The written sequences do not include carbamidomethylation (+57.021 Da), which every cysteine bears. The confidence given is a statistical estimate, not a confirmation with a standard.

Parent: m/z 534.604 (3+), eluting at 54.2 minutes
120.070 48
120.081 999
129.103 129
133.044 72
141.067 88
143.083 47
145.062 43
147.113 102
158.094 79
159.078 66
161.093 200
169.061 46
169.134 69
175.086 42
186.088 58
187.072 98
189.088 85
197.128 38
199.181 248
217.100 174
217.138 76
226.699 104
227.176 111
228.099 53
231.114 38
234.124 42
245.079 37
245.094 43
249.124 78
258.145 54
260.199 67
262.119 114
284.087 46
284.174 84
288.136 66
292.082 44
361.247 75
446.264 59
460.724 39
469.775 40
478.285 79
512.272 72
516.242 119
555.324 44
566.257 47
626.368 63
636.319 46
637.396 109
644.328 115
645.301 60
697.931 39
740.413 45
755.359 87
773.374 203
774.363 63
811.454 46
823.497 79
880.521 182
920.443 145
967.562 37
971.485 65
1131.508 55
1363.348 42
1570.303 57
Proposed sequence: IIIMCCANATGLHK (confidence 0.99)
Modified residues: only the fixed ones
Molecular formula: C67H116N20O19S3
Theoretical neutral mass: 1600.7888 Da
Backbone bonds with an ion: 9 of 13
Protein: Tigger transposable element-derived protein 2 (TIGD2, Q4W5G0)
Protein's organism: Homo sapiens
Order not fixed by the main ion series: I3-M4, T10-L12
Assignments:
120.070 48 unassigned
120.081 999 unassigned
129.103 129 y1-H2O+
133.044 72 immonium C(cam)
141.067 88 unassigned
143.083 47 unassigned
145.062 43 unassigned
147.113 102 y1+
158.094 79 unassigned
159.078 66 unassigned
161.093 200 unassigned
169.061 46 unassigned
169.134 69 unassigned
175.086 42 unassigned
186.088 58 unassigned
187.072 98 unassigned
189.088 85 unassigned
197.128 38 unassigned
199.181 248 a2+
217.100 174 unassigned
217.138 76 unassigned
226.699 104 unassigned
227.176 111 b2+
228.099 53 unassigned
231.114 38 unassigned
234.124 42 unassigned
245.079 37 unassigned
245.094 43 unassigned
249.124 78 unassigned
258.145 54 unassigned
260.199 67 unassigned
262.119 114 unassigned
284.087 46 unassigned
284.174 84 y2+
288.136 66 unassigned
292.082 44 unassigned
361.247 75 unassigned
446.264 59 unassigned
460.724 39 unassigned
469.775 40 unassigned
478.285 79 unassigned
512.272 72 unassigned
516.242 119 unassigned
555.324 44 y5+
566.257 47 y10++
626.368 63 y6+
636.319 46 unassigned
637.396 109 unassigned
644.328 115 unassigned
645.301 60 unassigned
697.931 39 unassigned
740.413 45 y7+
755.359 87 unassigned
773.374 203 unassigned
774.363 63 unassigned
811.454 46 y8+
823.497 79 unassigned
880.521 182 unassigned
920.443 145 unassigned
967.562 37 unassigned
971.485 65 y9+
1131.508 55 y10+
1363.348 42 unassigned
1570.303 57 unassigned
Probably co-isolated: TSGSVYITLK [z=2] - 189.088: b2+ | 260.199: y2+ | 361.247: y3+ | 637.396: y5+ | 823.497: y7+ | 880.521: y8+

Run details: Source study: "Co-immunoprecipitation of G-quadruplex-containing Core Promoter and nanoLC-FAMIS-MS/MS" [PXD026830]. The sample was taken from Homo sapiens. The study asks how G-quadruplex structures in core promoter DNA influence transcription by identifying nuclear proteins that bind a biotin-labeled G4-forming core promoter DNA. Pull-downs with HEK293T nuclear extract were done with or without the G4-stabilizing ligand TMPyP4 (20 µM). Conditions of this sample: strain: HEK293T; material: nuclear extract; extract: pull-down with biotinylated G4-containing core promoter DNA; treatment: vehicle (DMSO). The proteins had been digested by trypsin. The mass spectrometer used was Orbitrap Exploris 480, with HCD as the fragmentation method.